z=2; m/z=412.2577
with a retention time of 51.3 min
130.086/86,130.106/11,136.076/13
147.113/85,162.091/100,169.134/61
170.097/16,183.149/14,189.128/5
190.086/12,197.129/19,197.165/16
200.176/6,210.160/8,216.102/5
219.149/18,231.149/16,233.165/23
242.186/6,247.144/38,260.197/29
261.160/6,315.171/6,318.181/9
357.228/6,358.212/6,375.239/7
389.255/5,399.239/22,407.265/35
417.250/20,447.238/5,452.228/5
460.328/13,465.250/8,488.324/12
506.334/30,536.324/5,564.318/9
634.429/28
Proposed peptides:
1. VFLGFLK	80%
Observed mass: 822.501 Da
Fragment assignments:
* 130.086 = y1-NH3
* 147.113 = y1
* 247.144 = b2
* 407.265 = y3
* 260.197 = y2
* 233.165 = int(FL-CO)
* 399.239 = b4-H2O
* 417.250 = b4
* 219.149 = a2
* 564.318 = b5
* 318.181 = int(FLG)
* 465.250 = int(FLGF)
* 261.160 = int(FL)
* 242.186 = y2-H2O
* 389.255 = y3-H2O
* 536.324 = a5

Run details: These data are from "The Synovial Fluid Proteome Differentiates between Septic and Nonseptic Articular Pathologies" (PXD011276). The biological source of the sample is Equus caballus. Experimental condition: material: synovial fluid; health: osteoarthritis; extract: ProteoMiner low-abundance protein enrichment, on-bead tryptic digest. Proteolysis was carried out with trypsin. MS instrument: Q Exactive.